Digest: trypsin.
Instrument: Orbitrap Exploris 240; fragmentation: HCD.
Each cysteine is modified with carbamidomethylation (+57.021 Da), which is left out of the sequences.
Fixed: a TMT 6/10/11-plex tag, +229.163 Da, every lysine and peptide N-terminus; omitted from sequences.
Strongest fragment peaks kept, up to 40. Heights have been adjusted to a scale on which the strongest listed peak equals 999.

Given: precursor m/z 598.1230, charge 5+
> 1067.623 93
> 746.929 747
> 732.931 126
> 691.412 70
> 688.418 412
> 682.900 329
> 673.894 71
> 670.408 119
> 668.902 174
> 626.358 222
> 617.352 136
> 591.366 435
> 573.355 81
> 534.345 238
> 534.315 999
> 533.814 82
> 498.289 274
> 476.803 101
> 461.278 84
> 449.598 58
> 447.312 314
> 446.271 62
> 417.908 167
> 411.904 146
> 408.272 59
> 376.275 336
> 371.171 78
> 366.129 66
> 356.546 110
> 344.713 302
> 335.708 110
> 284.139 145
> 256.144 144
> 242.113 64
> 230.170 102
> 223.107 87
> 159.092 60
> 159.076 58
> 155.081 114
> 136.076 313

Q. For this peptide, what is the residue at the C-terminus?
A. K = lysine.

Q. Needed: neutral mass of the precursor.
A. 2985.579 Da. Working: subtract the proton mass 1.00728 from the m/z, then multiply by 5.

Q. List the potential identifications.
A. DIKHDPSLQPWSASYDPGSAK
Reliability: 99%

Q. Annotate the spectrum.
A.
mz,ion
136.076,Y immonium
155.081,int. PG
159.076,int. SA
159.092,W immonium
230.170,tag ion
242.113,int. PGS
256.144,int. PW-CO
284.139,int. PW
335.708,y5-H2O²⁺
344.713,y5²⁺
356.546,b5³⁺
366.129,int. SYD
371.171,int. PWS
376.275,y1
408.272,b3²⁺
417.908,b7³⁺
447.312,y2
476.803,b4²⁺
498.289,b9³⁺
534.315,b5²⁺
534.345,y3
573.355,y4-H2O
591.366,y4
617.352,b7-H2O²⁺
626.358,b7²⁺
670.408,y5-H2O
673.894,b8-H2O²⁺
682.900,b8²⁺
688.418,y5
746.929,b9²⁺
1067.623,b5

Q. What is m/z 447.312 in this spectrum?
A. The annotation at m/z 447.312 is y2, which stands for the last 2 residues (AK), charge 1+.

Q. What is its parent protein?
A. Carbonic anhydrase 3 (Ca3, P16015), residues 37 to 57.

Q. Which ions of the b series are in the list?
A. b3, b4, b5, b7, b8 and b9.

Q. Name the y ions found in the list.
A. y1, y2, y3, y4 and y5.